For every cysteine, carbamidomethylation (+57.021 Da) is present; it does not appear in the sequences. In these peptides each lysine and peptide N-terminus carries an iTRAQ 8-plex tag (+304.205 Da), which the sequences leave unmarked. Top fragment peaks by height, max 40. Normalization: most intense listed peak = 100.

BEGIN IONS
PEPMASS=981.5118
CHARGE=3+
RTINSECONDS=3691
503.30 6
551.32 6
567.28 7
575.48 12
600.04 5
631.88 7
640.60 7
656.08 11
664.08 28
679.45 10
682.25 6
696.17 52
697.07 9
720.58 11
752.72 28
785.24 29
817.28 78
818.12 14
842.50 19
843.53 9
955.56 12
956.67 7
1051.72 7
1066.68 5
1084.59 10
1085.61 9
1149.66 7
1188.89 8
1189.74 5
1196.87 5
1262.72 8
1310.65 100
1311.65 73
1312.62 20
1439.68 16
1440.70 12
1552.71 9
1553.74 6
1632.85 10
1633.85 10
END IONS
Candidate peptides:
1. M(ox)DRALLELQLEPEELYQTFQR | 0.99
PTMs: oxidation on M1 | Formula: C123[13C]7H208N33[15N]O41S | Calculated mass: 2941.5162 Da | Precursor mass error: -0.9 ppm | Intensity explained: 78% | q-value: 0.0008 | Protein: Elongation factor 2 (Eef2, P05197) | Protein positions: 160-180 | Neutral mass: 2941.514 Da | Order taken from the database: M1-D2, R3-E7, P12-E13, T18-R21
Explained peaks: 1310.65 [y10] | 817.28 [b11++] | 1311.65 [y10 isotope] | 696.17 [b9++] | 752.72 [b10++] | 842.50 [y6] | 1439.68 [y11] | 1440.70 [y11 isotope] | 955.56 [y7] | 575.48 [b7++] | 656.08 [y10++] | 720.58 [y11++] | 1084.59 [y8] | 1633.85 [b11 isotope] | 679.45 [y5] | 1632.85 [b11] | 1552.71 [y12] | 843.53 [y6 isotope] | 1188.89 [y19++] | 1262.72 [b8] | 631.88 [b8++] | 567.28 [b2] | 1149.66 [b7] | 956.67 [y7 isotope] | 1553.74 [y12 isotope] | 551.32 [y4] | 1196.87 [b17++]

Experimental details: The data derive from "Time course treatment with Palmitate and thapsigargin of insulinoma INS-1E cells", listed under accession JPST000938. Sampled organism(s): Rattus rattus. Sample conditions: material: INS-1E insulinoma cells; strain: INS-1E. Protein digestion was performed with trypsin. Fragment spectra were generated by CID and measured on LTQ Orbitrap Velos. Fragment masses are of low resolution, good to about 0.5 m/z.